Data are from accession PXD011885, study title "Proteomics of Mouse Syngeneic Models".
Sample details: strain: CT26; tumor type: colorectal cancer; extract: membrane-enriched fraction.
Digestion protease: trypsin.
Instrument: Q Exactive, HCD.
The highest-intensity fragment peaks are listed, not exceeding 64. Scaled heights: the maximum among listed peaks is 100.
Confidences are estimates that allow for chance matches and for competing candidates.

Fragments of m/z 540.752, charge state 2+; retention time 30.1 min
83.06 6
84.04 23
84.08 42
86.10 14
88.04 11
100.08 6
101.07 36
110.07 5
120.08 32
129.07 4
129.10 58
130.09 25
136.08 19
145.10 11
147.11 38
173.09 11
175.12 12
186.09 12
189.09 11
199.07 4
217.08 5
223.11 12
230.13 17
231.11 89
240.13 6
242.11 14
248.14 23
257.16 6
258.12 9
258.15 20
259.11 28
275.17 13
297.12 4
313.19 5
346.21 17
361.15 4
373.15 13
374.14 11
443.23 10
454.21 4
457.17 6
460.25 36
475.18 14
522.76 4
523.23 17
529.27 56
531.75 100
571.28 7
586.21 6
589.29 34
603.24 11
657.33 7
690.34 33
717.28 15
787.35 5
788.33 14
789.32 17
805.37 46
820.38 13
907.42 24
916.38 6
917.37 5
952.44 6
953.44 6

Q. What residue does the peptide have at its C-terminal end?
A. K (lysine).

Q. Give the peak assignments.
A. 147.11 [y1 +K], 275.17 [y2 +Q], 346.21 [y3 +A], 460.25 [y4 +N], 589.29 [y5 +E], 690.34 [y6 +T], 805.37 [y7 +D], 952.44 [y8 +F], 129.10 [y1-H2O], 130.09 [y1-NH3], 257.16 [y2-H2O], 258.15 [y2-NH3], 443.23 [y4-NH3], 571.28 [y5-H2O], 787.35 [y7-H2O], 258.12 [b2-H2O], 259.11 [b2-NH3], 373.15 [b3-H2O], 374.14 [b3-NH3], 475.18 [b4-NH3], 603.24 [b5-H2O], 717.28 [b6-H2O], 788.33 [b7-H2O], 916.38 [b8-H2O], 917.37 [b8-NH3], 101.07 [a1], 248.14 [a2], 531.75 [precursor-H2O²⁺], 186.09 [NA internal], 189.09 [DT-CO internal], 199.07 [DT-H2O internal], 217.08 [DT internal], 84.04 [imm(E-H2O)], 84.08 [imm(K-NH3)], 88.04 [imm(D)], 120.08 [imm(F)], 953.44 [y8 iso1]

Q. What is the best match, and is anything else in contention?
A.
- QFDTENAQK [secure, 99%]

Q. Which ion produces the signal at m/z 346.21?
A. Identity of m/z 346.21: y3 - the last 3 residues (AQK), charge 1+.

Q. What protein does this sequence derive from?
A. Schlafen family member 9 (Slfn9, B1ARD6), residues 213 to 221; it is shared, with other genes numbering 2.

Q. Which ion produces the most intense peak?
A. Identity of m/z 531.75: precursor-H2O²⁺ - the whole peptide after loss of water.